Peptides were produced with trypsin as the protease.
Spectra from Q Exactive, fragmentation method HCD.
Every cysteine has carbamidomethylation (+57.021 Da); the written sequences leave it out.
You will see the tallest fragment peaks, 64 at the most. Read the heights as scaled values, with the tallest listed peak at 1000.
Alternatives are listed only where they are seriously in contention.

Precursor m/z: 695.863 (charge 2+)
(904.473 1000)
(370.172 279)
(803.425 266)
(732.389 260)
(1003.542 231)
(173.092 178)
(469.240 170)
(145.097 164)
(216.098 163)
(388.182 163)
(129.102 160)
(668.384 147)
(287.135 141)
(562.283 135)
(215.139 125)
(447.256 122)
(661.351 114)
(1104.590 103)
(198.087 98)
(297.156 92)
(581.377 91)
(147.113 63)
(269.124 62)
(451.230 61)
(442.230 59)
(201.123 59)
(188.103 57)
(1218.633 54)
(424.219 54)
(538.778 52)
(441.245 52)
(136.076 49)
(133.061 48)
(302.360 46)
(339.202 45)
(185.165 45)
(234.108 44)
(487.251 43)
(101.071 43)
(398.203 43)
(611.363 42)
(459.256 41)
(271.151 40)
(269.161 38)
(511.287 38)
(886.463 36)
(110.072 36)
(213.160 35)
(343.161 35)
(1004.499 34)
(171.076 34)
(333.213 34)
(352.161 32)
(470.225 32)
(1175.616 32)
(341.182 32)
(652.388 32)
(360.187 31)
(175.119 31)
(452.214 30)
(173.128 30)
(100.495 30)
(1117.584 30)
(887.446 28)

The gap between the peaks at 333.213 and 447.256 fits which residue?
The gap comes to 114.043. The residue that fits is asparagine (N), residue mass 114.043.

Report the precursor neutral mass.
Using (m/z − 1.00728) × 2, the mass is 1389.711 Da.

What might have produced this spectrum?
{"TANTVTAAVN[+0.9840]NSVK": 0.95}

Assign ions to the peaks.
| m/z | ion |
|---|---|
| 129.102 | y1-H2O |
| 145.097 | a2 |
| 147.113 | y1 |
| 173.092 | b2 |
| 173.128 | internal TV-CO |
| 188.103 | internal NT-CO |
| 198.087 | internal NT-H2O |
| 201.123 | internal TV |
| 216.098 | internal NT |
| 269.124 | b3-H2O |
| 287.135 | b3 |
| 333.213 | y3 |
| 360.187 | a4 |
| 370.172 | b4-H2O |
| 388.182 | b4 |
| 447.256 | y4 |
| 459.256 | a5 |
| 469.240 | b5-H2O |
| 470.225 | b5-NH3 |
| 487.251 | b5 |
| 562.283 | y5 |
| 661.351 | y6 |
| 732.389 | y7 |
| 803.425 | y8 |
| 886.463 | y9-H2O |
| 887.446 | y9-NH3 |
| 904.473 | y9 |
| 1003.542 | y10 |
| 1104.590 | y11 |
| 1218.633 | y12 |

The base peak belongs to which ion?
m/z 904.473: y9, the last 9 residues (TAAVNNSVK), charge 1+.